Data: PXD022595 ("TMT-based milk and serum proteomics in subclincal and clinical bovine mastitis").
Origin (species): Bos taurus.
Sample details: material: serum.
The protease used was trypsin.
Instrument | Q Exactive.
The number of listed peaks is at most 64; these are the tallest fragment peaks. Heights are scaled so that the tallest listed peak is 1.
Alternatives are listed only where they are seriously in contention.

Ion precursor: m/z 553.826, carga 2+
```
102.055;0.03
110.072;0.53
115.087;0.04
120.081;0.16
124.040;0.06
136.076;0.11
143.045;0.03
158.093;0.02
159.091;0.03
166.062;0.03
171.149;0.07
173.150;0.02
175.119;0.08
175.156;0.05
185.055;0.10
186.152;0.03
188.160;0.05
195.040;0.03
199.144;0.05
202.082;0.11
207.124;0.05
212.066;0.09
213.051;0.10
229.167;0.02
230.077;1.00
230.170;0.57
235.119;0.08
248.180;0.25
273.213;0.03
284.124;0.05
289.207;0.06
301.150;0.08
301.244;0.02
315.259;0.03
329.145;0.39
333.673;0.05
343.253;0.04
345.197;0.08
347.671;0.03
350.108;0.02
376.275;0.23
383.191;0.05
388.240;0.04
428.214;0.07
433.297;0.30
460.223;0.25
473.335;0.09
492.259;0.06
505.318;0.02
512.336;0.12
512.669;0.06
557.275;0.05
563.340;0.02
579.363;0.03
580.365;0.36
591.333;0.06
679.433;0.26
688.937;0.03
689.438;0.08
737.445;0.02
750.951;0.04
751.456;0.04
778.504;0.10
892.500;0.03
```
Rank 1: DNVVVFGK[TMT6plex]
Match confidence: 99%
Calculated mass: 1105.6334 Da; Explained intensity: 56%; Cleavages seen: 6 of 7; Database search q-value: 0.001; From protein: Complement C1q subcomponent subunit A (C1QA, Q5E9E3); Protein's organism: Bos taurus; Precursor neutral mass: 1105.637 Da; Residues the ladder does not order: D1-N2
Assignments:
```
102.055;0.03 <?>
110.072;0.53 <?>
115.087;0.04 <?>
120.081;0.16 <imm(F)>
124.040;0.06 <?>
136.076;0.11 <?>
143.045;0.03 <?>
158.093;0.02 <?>
159.091;0.03 <?>
166.062;0.03 <?>
171.149;0.07 <VV-CO internal>
173.150;0.02 <?>
175.119;0.08 <?>
175.156;0.05 <?>
185.055;0.10 <?>
186.152;0.03 <?>
188.160;0.05 <?>
195.040;0.03 <?>
199.144;0.05 <VV internal>
202.082;0.11 <a(2)>
207.124;0.05 <?>
212.066;0.09 <b(2)-H2O>
213.051;0.10 <b(2)-NH3>
229.167;0.02 <?>
230.077;1.00 <b(2)>
230.170;0.57 <intact tag>
235.119;0.08 <?>
248.180;0.25 <?>
273.213;0.03 <?>
284.124;0.05 <?>
289.207;0.06 <?>
301.150;0.08 <a(3)>
301.244;0.02 <?>
315.259;0.03 <?>
329.145;0.39 <b(3)>
333.673;0.05 <?>
343.253;0.04 <?>
345.197;0.08 <?>
347.671;0.03 <?>
350.108;0.02 <?>
376.275;0.23 <y(1)>
383.191;0.05 <?>
388.240;0.04 <?>
428.214;0.07 <b(4)>
433.297;0.30 <y(2)>
460.223;0.25 <?>
473.335;0.09 <?>
492.259;0.06 <?>
505.318;0.02 <?>
512.336;0.12 <?>
512.669;0.06 <?>
557.275;0.05 <?>
563.340;0.02 <y(3)-NH3>
579.363;0.03 <?>
580.365;0.36 <y(3)>
591.333;0.06 <?>
679.433;0.26 <y(4)>
688.937;0.03 <?>
689.438;0.08 <?>
737.445;0.02 <?>
750.951;0.04 <?>
751.456;0.04 <?>
778.504;0.10 <y(5)>
892.500;0.03 <?>
```